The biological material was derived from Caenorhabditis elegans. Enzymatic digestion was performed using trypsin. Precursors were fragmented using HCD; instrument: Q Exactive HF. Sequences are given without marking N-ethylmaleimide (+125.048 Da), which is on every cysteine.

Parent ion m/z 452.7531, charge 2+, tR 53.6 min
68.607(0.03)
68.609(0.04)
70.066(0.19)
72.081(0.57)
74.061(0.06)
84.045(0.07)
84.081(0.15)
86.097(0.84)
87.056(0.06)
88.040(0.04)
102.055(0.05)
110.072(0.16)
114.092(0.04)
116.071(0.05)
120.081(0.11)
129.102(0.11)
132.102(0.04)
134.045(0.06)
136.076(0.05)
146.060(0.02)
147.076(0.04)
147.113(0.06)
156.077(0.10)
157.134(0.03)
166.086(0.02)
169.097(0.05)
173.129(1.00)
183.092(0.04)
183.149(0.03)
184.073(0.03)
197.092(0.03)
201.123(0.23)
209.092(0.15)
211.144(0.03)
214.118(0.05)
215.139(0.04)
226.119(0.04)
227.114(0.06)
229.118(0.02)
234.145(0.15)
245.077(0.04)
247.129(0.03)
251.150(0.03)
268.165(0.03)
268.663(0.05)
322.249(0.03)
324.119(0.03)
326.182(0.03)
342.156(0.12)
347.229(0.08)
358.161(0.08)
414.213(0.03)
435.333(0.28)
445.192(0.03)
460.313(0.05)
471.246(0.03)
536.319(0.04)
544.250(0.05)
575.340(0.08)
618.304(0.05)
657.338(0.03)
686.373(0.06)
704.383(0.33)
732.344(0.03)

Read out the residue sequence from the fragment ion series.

Precursor m/z 452.7531, charge 2+, neutral mass 903.492 Da.

For the y series, read from the C-terminus and start from water plus a proton (19.018):
y1 147.113: +128.095 = K
y2 234.145: +87.032 = S
y3 347.229: +113.084 = L/I
y4 460.313: +113.084 = L/I
y5 575.340: +115.027 = D
y6 704.383: +129.043 = E
Gap from the last y ion to MH+: 200.12 = a gap, perhaps L/I + S, or T + V

We read the b series from the N-terminus, starting from a proton (1.007):
b2 201.123: +200.116 = a gap, perhaps L/I + S, or T + V
b4 445.192: +244.069 = a gap, perhaps D + E, or M(+15.99) + P

Reading, N- to C-terminus: [200.116 Da]EDLLSK (unresolved stretches are given as masses). Each L may be isoleucine.

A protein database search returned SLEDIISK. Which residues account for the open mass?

The gap of 200.116 is SL, calculated 200.116.
Peptide mass: 903.491 Da (calculated).

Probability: 0.99
Fragment assignments:
y(1)	147.113
y(2)	234.145
y(3)	347.229
y(4)	460.313
y(5)	575.340
y(6)	704.383
b(2)	201.123
b(4)	445.192
y(1)-H2O	129.102
y(6)-H2O	686.373
a(2)	173.129
DI internal	229.118
ED internal	245.077
LED internal	358.161
LEDI internal	471.246
Imm-E-H2O	84.045
Imm-K-NH3	84.081
Imm-L/I	86.097
Imm-D	88.040
Imm-E	102.055